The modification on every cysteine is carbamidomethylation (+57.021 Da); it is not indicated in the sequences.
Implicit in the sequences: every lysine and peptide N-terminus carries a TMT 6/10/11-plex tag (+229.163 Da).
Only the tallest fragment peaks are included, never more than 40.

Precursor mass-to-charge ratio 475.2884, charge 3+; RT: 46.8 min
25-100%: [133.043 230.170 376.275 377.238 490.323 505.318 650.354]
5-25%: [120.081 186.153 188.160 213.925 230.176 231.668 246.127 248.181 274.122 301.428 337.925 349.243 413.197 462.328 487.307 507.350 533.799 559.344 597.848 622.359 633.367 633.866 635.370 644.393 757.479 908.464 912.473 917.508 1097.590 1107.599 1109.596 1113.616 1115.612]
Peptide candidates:
1) FICIREK [99%]
Chemical formula: C59[13C]8H112N14[15N]2O15S; Calculated monoisotopic mass: 1422.8423 Da; Error: +0.8 ppm; Share of listed intensity explained: 65%
Peaks accounted for: 120.081 [immonium F] | 133.043 [immonium C(cam)] | 230.170 [tag ion] | 246.127 [internal IC-CO] | 274.122 [internal IC] | 349.243 [a1] | 376.275 [y1] | 377.238 [b1] | 462.328 [a2] | 487.307 [y2-H2O] | 490.323 [b2] | 505.318 [y2] | 622.359 [a3] | 644.393 [y3-NH3] | 650.354 [b3] | 757.479 [y4-NH3] | 917.508 [y5-NH3]

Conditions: Sample species: Mus musculus. Conditions of this sample: run type: fraction series; material: hippocampus; time: 12 months of age; extract: RIPA-insoluble fraction (8 M urea, 2% SDS); tmt mix: wild type and N40K transgenic; fraction: 32. Digestion was done with trypsin. MS2 spectra: HCD, acquired on Q Exactive HF.